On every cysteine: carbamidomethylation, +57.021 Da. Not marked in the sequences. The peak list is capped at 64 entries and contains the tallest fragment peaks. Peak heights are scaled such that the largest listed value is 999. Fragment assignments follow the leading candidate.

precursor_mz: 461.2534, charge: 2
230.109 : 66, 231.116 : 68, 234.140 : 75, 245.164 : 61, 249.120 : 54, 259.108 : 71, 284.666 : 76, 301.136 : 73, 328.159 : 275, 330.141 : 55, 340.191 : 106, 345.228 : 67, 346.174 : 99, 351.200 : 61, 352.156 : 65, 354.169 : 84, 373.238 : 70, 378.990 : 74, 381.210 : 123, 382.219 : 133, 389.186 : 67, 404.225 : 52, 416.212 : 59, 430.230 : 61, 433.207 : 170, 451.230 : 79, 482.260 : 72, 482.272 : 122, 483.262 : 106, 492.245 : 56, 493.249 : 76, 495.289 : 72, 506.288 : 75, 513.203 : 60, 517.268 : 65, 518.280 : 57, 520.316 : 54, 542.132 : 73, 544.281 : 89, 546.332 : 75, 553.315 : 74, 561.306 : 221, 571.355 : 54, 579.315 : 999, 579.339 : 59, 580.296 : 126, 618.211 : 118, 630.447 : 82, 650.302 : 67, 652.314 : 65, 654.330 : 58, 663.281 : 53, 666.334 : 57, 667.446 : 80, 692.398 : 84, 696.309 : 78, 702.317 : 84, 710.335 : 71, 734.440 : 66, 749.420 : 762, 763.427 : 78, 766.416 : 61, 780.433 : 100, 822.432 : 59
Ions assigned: b3 (230.109); internal PTF (346.174); y3 (381.210); internal PTFS (433.207); y4 (482.260); y5-18 (561.306); y5 (579.315); y6 (692.398); y7 (749.420)
Assignment: TAGLPTFSK 99%
Elemental formula: C42H68N10O13; Theoretical neutral mass: 920.4967 Da; Precursor error: -4.9 ppm; Explained intensity: 38%; Source protein: Phospholipid-transporting ATPase accessory subunit mug89 (mug89, Q1MTQ5); Residues: 287-295; Order not shown by the fragments: T1-A2, F7-K9

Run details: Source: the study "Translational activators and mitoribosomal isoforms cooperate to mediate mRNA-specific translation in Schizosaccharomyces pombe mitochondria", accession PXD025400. organism=Schizosaccharomyces pombe 927. Sample conditions: material: mitochondria; extract: anti-cMyc immunoprecipitate. Protein cleavage by trypsin. Instrument of acquisition: timsTOF Pro.